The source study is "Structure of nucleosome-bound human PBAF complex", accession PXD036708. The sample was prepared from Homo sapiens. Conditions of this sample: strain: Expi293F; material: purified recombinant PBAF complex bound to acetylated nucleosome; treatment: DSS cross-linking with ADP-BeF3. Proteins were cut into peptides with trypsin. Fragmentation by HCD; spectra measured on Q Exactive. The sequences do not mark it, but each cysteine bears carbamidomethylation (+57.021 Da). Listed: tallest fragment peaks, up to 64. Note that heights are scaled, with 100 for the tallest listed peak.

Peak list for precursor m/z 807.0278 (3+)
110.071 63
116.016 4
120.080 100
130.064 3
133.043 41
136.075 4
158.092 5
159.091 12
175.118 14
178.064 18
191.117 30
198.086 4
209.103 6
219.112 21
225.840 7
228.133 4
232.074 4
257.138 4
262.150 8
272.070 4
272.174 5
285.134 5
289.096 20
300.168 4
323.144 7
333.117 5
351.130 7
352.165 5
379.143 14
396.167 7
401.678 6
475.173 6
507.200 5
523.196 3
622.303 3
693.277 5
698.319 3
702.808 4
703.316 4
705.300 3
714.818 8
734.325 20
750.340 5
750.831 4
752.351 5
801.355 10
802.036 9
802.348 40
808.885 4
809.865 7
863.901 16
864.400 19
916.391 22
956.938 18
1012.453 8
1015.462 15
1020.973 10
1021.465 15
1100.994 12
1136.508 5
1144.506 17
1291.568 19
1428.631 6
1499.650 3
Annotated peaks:
175.118 → y1 +R
262.150 → y2 +S
705.300 → y6
802.348 → y7 +P
401.678 → y7++
916.391 → y8 +N
1015.462 → y9 +V
1144.506 → y10 +E
1291.568 → y11 +F
1428.631 → y12 +H
714.818 → y12++
1499.650 → y13 +A
750.340 → y13++
863.901 → y15++ +LN
956.938 → y16++ +W
1020.973 → y17++ +Q
1100.994 → y18++ +C
734.325 → y18+++
1136.508 → y19++ +A
219.112 → b2 +FA
379.143 → b3 +C
507.200 → b4 +Q
693.277 → b5 +W
702.808 → b11++
752.351 → b12++ +V
158.092 → y1-NH3
1012.453 → y17-NH3++
191.117 → a2
801.355 → prec-NH3+++
209.103 → AH internal
228.133 → LN internal
232.074 → AC internal
257.138 → HF-CO internal
272.174 → WL-CO internal
285.134 → HF internal
289.096 → CQ internal
300.168 → WL internal
323.144 → NAH internal
475.173 → CQW internal
110.071 → imm(H)
120.080 → imm(F)
133.043 → imm(C(cam))
159.091 → imm(W)
703.316 → b11++ iso1
864.400 → y15++ iso1
1021.465 → y17++ iso1
Hits:
1) FACQWLNAHFEVNPD[Dehydrated]CSVSR 50%
2) FACQWLNAHFEVNPDCS[Dehydrated]VSR 40%
The doubt is over which residue is modified.
Protein's organism: Homo sapiens